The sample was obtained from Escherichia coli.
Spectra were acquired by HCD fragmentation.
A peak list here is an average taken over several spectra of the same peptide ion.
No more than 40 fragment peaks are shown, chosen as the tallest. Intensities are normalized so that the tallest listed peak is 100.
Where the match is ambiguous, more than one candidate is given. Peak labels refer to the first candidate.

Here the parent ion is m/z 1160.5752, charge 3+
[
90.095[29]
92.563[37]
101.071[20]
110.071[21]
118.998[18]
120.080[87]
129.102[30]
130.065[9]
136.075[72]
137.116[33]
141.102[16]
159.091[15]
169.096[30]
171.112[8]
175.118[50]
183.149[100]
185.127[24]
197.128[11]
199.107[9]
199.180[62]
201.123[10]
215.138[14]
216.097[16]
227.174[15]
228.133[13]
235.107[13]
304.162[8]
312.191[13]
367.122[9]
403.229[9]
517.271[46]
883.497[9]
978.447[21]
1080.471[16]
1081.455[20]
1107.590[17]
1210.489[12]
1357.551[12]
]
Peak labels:
| m/z | ion |
|---|---|
| 120.080 | imm. F |
| 199.180 | a2 |
| 175.118 | y1 |
| 517.271 | y4 |
| 978.447 | y9 |
| 101.071 | imm. Q |
| 1081.455 | y10 |
| 227.174 | b2 |
| 312.191 | internal PIT |
| 1210.489 | y11 |
| 403.229 | y3 |
| 304.162 | y2 |
Leading candidate: LIPITSQNRIPLLQN[+0.9840]GTFDFECGSTTN[+0.9840]NVER
Certainty: 0.70
Other possibilities: LIPITSQN[+0.9840]RIPLLQNGTFDFECGSTTN[+0.9840]NVER, probability 0.10; LIPITSQNRIPLLQN[+0.9840]GTFDFECGSTTNN[+0.9840]VER, probability 0.05
Too few site-determining ions to place the modification firmly.
Organism: Escherichia coli